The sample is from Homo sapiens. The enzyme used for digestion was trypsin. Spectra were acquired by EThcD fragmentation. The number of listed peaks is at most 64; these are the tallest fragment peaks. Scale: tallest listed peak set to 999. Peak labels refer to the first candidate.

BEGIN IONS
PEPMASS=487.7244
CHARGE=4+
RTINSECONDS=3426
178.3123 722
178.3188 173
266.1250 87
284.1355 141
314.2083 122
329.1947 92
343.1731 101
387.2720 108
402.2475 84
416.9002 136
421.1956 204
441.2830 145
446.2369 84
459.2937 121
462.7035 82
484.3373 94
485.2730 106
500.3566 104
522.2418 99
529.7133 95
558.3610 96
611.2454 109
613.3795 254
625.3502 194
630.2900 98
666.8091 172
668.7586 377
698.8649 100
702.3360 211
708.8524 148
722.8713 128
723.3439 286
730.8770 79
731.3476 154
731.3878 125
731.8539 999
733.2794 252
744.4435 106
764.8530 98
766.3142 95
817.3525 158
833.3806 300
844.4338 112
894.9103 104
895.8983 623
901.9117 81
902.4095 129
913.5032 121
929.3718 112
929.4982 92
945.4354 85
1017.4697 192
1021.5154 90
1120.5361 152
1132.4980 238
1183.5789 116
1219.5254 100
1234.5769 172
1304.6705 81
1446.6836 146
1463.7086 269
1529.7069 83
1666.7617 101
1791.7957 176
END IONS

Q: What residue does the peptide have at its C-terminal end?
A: R (arginine).

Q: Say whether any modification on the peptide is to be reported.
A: No, none to report.

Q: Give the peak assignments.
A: y3 +IVR at 387.2720, y4 +L at 500.3566, z4 at 484.3373, z5 +E at 613.3795, z7++ +YD at 446.2369, z9 +YE at 1183.5789, z12++ +TDE at 764.8530, z13++ +H at 833.3806, z14++ +H at 901.9117, c2 +EH at 284.1355, c3 +H at 421.1956, c4 +T at 522.2418, c6 +DE at 766.3142, c7 +Y at 929.3718, c8++ +E at 529.7133, c9++ +Y at 611.2454, c10++ +D at 668.7586, c11++ +E at 733.2794, c14++ +LIV at 895.8983, z8+H at 1021.5154, z12+H at 1529.7069, z13+H at 1666.7617, z14++ iso1 at 902.4095

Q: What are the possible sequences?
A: EHHTDEYEYDELIVR, 99%

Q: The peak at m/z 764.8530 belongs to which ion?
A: Peak at m/z 764.8530, assigned z12++: the last 12 residues (TDEYEYDELIVR), charge 2+.

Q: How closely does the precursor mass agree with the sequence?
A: theoretical_mz=487.7234; error=+2.0 ppm.

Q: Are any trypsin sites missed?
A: None.

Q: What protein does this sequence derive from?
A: Protein-glutamine gamma-glutamyltransferase K (TGM1, P22735), residues 128 to 142.